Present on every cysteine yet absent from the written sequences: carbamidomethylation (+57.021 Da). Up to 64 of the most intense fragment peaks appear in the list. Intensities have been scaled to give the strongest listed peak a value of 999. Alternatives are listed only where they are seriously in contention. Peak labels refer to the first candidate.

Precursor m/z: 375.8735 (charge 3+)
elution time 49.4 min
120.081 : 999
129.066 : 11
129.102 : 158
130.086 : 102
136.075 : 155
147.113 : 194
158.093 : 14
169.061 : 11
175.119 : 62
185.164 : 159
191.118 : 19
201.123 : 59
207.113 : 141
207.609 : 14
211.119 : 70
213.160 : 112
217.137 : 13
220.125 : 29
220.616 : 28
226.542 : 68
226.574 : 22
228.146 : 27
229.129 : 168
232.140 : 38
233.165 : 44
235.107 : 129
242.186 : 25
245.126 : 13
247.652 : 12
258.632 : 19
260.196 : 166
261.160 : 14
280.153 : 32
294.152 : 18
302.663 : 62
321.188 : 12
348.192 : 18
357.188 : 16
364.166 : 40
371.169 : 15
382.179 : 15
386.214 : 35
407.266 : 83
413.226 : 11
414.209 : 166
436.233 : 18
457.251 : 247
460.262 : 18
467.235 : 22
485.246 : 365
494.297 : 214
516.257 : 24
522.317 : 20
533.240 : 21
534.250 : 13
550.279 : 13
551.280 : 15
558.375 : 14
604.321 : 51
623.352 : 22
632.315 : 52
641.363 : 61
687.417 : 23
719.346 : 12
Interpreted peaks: 120.081: imm. F, 485.246: b5, 457.251: a5, 494.297: y4, 147.113: y1, 414.209: b4, 260.196: y2, 129.102: y1-H2O, 207.113: int. FS-CO, 235.107: int. FS, 130.086: y1-NH3, 407.266: y3, 211.119: b2-NH3, 641.363: y5, 632.315: b6, 604.321: a6, 233.165: int. FL-CO, 364.166: int. FSF-H2O, 386.214: a4, 228.146: b2, 242.186: y2-H2O, 467.235: b5-H2O, 623.352: y5-H2O, 348.192: y6-NH3²⁺, 357.188: b3, 382.179: int. FSF, 207.609: b4²⁺, 261.160: int. FL, 321.188: y5²⁺, 247.652: y4²⁺, 719.346: b7, 129.066: int. GA
Possible peptides: {"AREGAFSFLK": "99%"}
Modifications: none | Molecular formula: C52H80N14O14 | Calculated monoisotopic mass: 1124.5978 Da | Error: +0.7 ppm | Explained intensity: 73% | Bonds covered: 8 of 9 | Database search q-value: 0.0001 | Taxon: Fervidobacterium pennivorans | Order taken from the database: A1-R2

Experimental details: Sample: Fervidobacterium pennivorans DSM 9078. Sample details: strain: DSM 9078; genome: CP003260. Proteolytic enzyme: trypsin. Source instrument: Orbitrap Exploris 480.